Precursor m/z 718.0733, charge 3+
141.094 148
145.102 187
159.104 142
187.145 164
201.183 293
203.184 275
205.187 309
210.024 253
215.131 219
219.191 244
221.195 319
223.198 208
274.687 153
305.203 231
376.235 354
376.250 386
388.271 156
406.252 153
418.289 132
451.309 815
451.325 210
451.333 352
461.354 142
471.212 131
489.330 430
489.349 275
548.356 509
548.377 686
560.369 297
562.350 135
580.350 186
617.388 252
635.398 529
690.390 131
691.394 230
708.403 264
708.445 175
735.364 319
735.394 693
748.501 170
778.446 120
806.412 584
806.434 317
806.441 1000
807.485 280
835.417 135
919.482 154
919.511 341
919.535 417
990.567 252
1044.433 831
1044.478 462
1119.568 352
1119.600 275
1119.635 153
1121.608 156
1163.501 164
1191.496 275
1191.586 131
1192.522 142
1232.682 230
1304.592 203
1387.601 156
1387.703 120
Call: (itraq8)-TSGGQALAELIVQEK(itraq8)
Reliability: 0.90
Formula: C80[13C]14H162N24[15N]2O30; Theoretical neutral mass: 2151.2361 Da; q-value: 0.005; Taxon: Felis catus; Observed mass: 2151.198 Da; Residues whose order the peaks leave open: T1-Q5, V12-Q13
Fragment annotation: {"y1": 451.325, "y2-H2O": 562.350, "y2": 580.350, "y3-NH3": 691.394, "b5": 735.394, "b6": 806.434, "y4": 807.485, "b7": 919.511, "b8": 990.567, "b9": 1119.600, "b10": 1232.682}

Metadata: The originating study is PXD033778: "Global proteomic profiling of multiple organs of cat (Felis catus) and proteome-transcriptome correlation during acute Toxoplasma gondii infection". Sample origin: Felis catus. Conditions of this sample: time: 7 days post-infection. Digestion protease: trypsin. The mass spectrometer was TripleTOF 5600.